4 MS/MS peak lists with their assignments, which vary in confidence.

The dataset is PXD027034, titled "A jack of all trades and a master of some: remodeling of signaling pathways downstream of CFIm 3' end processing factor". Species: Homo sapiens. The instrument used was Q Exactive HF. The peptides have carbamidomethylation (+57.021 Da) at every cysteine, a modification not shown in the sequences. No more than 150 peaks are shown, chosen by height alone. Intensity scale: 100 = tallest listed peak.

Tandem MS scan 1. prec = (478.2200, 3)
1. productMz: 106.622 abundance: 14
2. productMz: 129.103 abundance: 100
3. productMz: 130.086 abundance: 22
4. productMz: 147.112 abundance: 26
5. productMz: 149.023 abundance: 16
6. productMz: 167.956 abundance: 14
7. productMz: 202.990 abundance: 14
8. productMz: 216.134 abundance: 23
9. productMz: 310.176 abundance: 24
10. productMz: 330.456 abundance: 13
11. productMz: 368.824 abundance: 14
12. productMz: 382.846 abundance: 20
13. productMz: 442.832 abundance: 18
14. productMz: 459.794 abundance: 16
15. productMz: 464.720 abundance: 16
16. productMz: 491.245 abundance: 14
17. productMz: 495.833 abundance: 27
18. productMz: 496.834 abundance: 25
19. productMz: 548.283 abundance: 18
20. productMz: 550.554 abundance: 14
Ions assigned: none
Best hit: unknown

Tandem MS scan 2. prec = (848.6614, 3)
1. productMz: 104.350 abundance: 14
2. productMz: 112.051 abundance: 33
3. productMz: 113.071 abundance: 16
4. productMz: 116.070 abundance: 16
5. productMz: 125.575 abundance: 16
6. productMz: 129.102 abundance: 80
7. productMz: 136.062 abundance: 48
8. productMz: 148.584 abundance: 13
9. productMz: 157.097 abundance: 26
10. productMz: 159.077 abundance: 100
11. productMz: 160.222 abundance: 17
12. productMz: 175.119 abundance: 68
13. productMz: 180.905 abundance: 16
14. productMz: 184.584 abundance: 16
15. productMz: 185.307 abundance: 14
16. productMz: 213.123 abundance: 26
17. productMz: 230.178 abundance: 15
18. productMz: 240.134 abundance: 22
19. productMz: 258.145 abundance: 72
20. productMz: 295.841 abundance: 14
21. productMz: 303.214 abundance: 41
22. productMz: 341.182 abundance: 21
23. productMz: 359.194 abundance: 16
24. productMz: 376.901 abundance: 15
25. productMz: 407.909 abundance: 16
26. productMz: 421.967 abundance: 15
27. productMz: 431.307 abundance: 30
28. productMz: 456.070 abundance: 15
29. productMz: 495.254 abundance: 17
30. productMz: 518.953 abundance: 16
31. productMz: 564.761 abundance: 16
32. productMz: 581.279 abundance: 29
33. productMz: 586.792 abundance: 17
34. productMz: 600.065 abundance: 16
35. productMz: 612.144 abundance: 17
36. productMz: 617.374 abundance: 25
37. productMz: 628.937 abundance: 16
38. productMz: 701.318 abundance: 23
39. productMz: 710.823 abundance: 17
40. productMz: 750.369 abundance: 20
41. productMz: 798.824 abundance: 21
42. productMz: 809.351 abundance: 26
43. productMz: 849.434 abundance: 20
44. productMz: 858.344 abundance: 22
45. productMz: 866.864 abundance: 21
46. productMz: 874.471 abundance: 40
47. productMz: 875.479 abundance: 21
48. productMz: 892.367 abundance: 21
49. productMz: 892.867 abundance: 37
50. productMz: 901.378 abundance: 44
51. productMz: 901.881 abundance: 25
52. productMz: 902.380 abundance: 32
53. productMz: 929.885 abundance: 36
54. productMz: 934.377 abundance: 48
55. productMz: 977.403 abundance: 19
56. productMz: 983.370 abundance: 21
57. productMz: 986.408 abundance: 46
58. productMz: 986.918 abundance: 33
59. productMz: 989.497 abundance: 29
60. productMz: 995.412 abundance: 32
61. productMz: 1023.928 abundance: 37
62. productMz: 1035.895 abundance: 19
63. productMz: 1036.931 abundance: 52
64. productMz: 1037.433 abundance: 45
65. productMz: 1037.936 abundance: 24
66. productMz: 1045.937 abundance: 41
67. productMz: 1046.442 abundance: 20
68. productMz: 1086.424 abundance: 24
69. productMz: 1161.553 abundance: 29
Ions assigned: [(175.119, "y1"), (303.214, "y2"), (431.307, "y3"), (617.374, "y5"), (874.471, "y7"), (989.497, "y8"), (495.254, "y8++"), (1161.553, "y10"), (581.279, "y10++"), (858.344, "y14++"), (159.077, "b2"), (258.145, "b3"), (359.194, "b4"), (701.318, "y12-H2O++"), (809.351, "y14-H3PO4++"), (866.864, "y15-H3PO4++"), (240.134, "b3-H2O"), (341.182, "b4-H2O"), (875.479, "y7 M+1")]
Best hit: TGVTSTS(+79.97)DS(+79.97)EEEGDDQEGEKKR 0.40; TGVTST(+79.97)SDS(+79.97)EEEGDDQEGEKKR 0.25; TGVTS(+79.97)TSDS(+79.97)EEEGDDQEGEKKR 0.20; TGVT(+79.97)STSDS(+79.97)EEEGDDQEGEKKR 0.10
Species: Homo sapiens

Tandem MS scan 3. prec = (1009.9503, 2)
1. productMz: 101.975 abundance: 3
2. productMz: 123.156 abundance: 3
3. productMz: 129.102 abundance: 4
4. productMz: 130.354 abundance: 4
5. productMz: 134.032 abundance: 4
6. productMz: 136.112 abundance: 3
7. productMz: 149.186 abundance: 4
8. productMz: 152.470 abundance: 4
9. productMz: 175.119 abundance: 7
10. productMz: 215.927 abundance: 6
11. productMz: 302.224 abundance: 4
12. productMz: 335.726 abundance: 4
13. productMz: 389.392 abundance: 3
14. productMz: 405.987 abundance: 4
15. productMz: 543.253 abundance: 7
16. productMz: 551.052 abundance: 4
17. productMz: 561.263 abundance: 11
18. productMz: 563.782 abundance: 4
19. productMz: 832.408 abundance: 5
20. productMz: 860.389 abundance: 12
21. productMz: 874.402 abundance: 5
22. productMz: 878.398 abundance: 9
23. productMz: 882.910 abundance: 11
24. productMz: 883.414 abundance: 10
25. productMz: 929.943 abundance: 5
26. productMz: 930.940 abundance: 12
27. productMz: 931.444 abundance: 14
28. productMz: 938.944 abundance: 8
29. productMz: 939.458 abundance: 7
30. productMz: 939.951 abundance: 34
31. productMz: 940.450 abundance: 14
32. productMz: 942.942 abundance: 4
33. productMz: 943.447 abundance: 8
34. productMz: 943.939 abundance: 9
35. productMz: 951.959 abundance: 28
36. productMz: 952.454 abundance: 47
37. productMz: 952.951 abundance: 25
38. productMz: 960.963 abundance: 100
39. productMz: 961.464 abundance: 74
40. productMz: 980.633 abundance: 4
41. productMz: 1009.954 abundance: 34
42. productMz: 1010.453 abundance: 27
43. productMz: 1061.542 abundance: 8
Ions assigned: none
Best hit: unassigned

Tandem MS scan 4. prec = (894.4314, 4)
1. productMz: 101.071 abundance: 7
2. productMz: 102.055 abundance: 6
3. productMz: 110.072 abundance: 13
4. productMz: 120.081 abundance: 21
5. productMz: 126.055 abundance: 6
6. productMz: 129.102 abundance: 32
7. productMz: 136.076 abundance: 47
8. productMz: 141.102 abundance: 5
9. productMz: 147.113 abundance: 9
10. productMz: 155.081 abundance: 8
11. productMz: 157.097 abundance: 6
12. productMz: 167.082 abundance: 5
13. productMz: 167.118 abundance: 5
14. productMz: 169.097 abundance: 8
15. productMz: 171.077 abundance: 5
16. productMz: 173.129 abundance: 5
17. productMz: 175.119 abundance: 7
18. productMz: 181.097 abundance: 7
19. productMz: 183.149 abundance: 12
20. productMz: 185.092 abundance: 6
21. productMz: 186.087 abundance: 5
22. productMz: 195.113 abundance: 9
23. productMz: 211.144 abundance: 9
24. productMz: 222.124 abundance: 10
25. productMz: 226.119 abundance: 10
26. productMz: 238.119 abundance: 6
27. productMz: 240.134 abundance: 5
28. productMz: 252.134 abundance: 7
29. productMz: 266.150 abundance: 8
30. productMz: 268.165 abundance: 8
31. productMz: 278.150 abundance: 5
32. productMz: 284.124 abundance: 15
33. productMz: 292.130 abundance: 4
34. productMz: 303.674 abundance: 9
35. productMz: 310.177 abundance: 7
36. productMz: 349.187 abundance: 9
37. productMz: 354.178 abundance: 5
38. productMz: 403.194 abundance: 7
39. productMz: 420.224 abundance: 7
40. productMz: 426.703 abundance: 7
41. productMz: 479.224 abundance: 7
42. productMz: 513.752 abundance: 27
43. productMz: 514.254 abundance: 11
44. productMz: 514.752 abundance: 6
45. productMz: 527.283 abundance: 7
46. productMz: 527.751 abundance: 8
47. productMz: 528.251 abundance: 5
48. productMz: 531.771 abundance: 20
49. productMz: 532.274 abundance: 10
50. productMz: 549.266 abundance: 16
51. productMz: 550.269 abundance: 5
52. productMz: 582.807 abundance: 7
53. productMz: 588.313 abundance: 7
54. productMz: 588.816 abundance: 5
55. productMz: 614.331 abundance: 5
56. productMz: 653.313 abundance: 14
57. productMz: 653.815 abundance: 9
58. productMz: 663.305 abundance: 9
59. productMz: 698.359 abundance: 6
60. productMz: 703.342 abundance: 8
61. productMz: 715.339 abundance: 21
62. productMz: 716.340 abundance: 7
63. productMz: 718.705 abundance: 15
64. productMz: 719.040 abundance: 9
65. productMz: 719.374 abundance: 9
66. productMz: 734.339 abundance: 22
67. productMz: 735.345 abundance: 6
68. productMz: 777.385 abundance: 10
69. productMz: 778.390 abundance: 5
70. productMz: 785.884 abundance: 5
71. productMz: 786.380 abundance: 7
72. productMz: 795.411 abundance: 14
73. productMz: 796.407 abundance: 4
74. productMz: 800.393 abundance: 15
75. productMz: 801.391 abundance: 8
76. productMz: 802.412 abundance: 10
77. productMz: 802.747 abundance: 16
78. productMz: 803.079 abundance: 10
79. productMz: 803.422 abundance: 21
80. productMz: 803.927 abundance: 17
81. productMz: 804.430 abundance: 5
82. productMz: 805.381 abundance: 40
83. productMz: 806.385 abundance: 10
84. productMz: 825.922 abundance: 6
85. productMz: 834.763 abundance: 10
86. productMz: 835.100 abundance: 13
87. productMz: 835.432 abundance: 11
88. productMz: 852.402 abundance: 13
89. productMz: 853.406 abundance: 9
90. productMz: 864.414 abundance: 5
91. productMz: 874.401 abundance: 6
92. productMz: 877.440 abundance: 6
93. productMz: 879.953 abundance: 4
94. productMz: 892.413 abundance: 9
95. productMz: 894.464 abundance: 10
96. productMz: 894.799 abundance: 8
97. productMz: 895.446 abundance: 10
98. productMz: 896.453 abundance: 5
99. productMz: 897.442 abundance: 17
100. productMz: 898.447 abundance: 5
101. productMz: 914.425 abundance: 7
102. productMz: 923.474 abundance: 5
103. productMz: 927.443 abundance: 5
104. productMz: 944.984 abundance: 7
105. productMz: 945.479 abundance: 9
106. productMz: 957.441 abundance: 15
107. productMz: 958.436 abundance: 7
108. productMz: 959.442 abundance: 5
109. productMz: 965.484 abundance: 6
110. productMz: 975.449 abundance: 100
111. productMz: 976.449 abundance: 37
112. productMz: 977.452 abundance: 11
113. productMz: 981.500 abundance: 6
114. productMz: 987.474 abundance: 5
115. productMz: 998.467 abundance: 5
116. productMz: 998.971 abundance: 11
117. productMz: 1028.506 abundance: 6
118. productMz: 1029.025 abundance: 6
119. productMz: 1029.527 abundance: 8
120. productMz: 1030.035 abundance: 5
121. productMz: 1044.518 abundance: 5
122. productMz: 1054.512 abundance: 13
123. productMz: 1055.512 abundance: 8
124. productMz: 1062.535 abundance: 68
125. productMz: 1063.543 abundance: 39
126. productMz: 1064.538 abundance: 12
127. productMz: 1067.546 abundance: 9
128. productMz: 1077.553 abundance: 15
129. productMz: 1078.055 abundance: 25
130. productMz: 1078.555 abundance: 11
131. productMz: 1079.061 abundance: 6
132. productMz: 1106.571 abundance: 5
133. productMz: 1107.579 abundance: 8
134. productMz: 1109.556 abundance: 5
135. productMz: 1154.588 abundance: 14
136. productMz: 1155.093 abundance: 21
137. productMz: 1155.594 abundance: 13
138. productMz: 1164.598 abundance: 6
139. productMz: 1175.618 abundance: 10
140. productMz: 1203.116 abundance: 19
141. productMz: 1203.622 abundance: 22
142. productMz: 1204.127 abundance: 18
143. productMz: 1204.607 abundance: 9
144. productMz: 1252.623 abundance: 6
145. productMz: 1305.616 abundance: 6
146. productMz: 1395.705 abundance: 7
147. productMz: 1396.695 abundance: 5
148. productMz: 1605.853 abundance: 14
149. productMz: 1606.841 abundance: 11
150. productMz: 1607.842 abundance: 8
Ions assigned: [(147.113, "y1"), (310.177, "y2"), (715.339, "y6"), (852.402, "y7"), (426.703, "y7++"), (965.484, "y8"), (1062.535, "y9"), (531.771, "y9++"), (1175.618, "y10"), (588.313, "y10++"), (1395.705, "y12"), (698.359, "y12++"), (1605.853, "y14"), (803.422, "y14++"), (944.984, "y17++"), (1029.025, "y19++"), (1077.553, "y20++"), (718.705, "y20+++"), (1154.588, "y22++"), (1203.116, "y23++"), (802.412, "y23+++"), (834.763, "y24+++"), (663.305, "b7"), (734.339, "b8"), (805.381, "b9"), (403.194, "b9++"), (892.413, "b10"), (1305.616, "b27++"), (129.102, "y1-H2O"), (420.224, "y3-H2O"), (874.401, "b10-H2O"), (975.449, "b11-H3PO4"), (777.385, "a9"), (864.414, "a10"), (141.102, "internal-PA-CO"), (155.081, "internal-PG"), (167.118, "internal-PP-CO"), (169.097, "internal-PA"), (183.149, "internal-PL-CO"), (195.113, "internal-PP"), (211.144, "internal-PL"), (240.134, "internal-APA"), (252.134, "internal-PPG"), (266.150, "internal-PPA"), (268.165, "internal-PLG"), (284.124, "internal-PAD"), (292.130, "internal-YQ"), (349.187, "internal-PPPG"), (549.266, "internal-PPAPAD"), (101.071, "immonium Q"), (110.072, "immonium H"), (136.076, "immonium Y"), (532.274, "y9++ M+1"), (550.269, "internal-PPAPAD M+1"), (588.816, "y10++ M+1"), (716.340, "y6 M+1"), (719.040, "y20+++ M+1"), (719.374, "y20+++ M+2"), (735.345, "b8 M+1"), (778.390, "a9 M+1"), (802.747, "y23+++ M+1"), (803.079, "y23+++ M+2"), (803.927, "y14++ M+1"), (804.430, "y14++ M+2"), (806.385, "b9 M+1"), (835.100, "y24+++ M+1"), (835.432, "y24+++ M+2"), (853.406, "y7 M+1"), (945.479, "y17++ M+1"), (976.449, "b11-H3PO4 M+1"), (977.452, "b11-H3PO4 M+2"), (1029.527, "y19++ M+1"), (1030.035, "y19++ M+2"), (1063.543, "y9 M+1"), (1064.538, "y9 M+2"), (1078.055, "y20++ M+1"), (1078.555, "y20++ M+2"), (1079.061, "y20++ M+3"), (1155.093, "y22++ M+1"), (1155.594, "y22++ M+2"), (1203.622, "y23++ M+1"), (1204.127, "y23++ M+2"), (1396.695, "y12 M+1"), (1606.841, "y14 M+1"), (1607.842, "y14 M+2")]
Best hit: RSSSSSAAAST(+79.97)PPPGPPAPADPLGYLPLHGGYQYK 0.90; RSSSSSAAAS(+79.97)TPPPGPPAPADPLGYLPLHGGYQYK 0.05
Monoisotopic mass: 3573.6930 Da | Bond coverage: 19 of 34 | Species: Homo sapiens